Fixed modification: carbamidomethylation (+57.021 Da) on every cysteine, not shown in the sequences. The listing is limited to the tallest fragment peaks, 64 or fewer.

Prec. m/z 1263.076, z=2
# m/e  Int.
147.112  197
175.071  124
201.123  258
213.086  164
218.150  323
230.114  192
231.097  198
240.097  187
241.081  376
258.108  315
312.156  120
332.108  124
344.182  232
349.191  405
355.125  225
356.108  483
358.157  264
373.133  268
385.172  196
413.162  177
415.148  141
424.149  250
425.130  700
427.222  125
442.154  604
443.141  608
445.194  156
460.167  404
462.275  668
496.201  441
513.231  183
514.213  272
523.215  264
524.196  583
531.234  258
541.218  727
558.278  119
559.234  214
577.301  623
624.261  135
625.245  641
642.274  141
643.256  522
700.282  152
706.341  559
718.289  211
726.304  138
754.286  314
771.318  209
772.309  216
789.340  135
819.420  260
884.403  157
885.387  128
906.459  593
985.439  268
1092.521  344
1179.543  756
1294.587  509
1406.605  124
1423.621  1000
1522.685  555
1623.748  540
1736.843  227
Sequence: QEDSVTELTVEDSGESLEDLMAK 99%
Elemental formula: C103H169N25O46S
Share of listed intensity explained: 73%
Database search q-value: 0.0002
Peak annotations: y1 147.112, y2-NH3 201.123, internal TE-H2O 213.086, y2 218.150, a2 230.114, internal TE 231.097, b2-H2O 240.097, b2-NH3 241.081, b2 258.108, internal EDS 332.108, internal TEL 344.182, y3 349.191, b3-H2O 355.125, b3-NH3 356.108, internal LED 358.157, b3 373.133, b4-H2O 442.154, b4-NH3 443.141, internal TVED 445.194, b4 460.167, y4 462.275, b5-H2O 541.218, b5 559.234, y5 577.301, b6-H2O 642.274, b6-NH3 643.256, y6 706.341, b7-H2O 771.318, b7-NH3 772.309, y7 819.420, b8-H2O 884.403, b8-NH3 885.387, y8 906.459, b9-H2O 985.439, y10 1092.521, y11 1179.543, y12 1294.587, y13-NH3 1406.605, y13 1423.621, y14 1522.685, y15 1623.748, y16 1736.843

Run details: The peptides come from proteins digested with trypsin. The instrument in this experiment was Orbitrap Fusion Lumos.